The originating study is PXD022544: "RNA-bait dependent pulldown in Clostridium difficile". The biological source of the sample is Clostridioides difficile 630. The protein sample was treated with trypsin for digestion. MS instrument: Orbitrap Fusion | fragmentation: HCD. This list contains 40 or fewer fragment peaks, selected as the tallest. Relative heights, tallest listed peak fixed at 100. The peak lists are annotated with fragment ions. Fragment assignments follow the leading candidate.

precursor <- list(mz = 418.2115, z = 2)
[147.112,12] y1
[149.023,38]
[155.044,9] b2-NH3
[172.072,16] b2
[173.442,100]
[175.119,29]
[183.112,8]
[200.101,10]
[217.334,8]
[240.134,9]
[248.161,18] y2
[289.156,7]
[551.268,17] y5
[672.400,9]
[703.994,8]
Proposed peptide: GNISSETK
Posterior probability: 0.98
Modifications: none
Mass error: +0.2 ppm
Matched intensity: 24%
Protein: Transcriptional regulator, TRAP family (CD630_31580, Q184Z7)
Protein positions: 74-81
Residues whose order the peaks leave open: G1-N2, S4-E6